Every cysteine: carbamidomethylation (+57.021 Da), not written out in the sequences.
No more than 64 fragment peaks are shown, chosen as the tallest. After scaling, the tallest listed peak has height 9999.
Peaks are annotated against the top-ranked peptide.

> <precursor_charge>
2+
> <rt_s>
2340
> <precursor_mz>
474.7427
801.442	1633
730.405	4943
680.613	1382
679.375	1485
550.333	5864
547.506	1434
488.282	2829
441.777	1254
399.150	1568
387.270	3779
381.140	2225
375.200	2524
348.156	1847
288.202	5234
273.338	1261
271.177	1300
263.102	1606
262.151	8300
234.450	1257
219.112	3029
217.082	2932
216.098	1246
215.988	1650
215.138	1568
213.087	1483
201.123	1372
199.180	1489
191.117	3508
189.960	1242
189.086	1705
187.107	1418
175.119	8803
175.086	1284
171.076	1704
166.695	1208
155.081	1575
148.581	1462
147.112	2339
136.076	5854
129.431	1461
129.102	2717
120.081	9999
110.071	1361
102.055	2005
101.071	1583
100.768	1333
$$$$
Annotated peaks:
175.119	y1 +R
288.202	y2 +I
387.270	y3 +V
550.333	y4 +Y
679.375	y5 +E
399.150	b4
271.177	y2-NH3
381.140	b4-H2O
155.081	a2
101.071	imm. Q
102.055	imm. E
136.076	imm. Y
Proposed sequence: (-17.03)-QASEYVIR
Conf.: 99%
Molecular formula: C42H65N11O14
Calculated monoisotopic mass: 947.4712 Da
Precursor mass error: -0.4 ppm
Cleavages seen: 5 of 7
Source protein: Peptidoglycan endopeptidase RipA (ripA, O53168)
Position in protein: 341-348
Protein's organism: Mycobacterium tuberculosis
Stretches of unproven order: Q1-S3

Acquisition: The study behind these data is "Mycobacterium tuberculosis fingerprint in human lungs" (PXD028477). Species listed for the study: Homo sapiens and Mycobacterium tuberculosis H37Rv. Experimental condition: material: exhaled breath condensate; extract: total protein, trypsin digest. The protease used was trypsin. What were the spectra measured on? Q Exactive HF-X.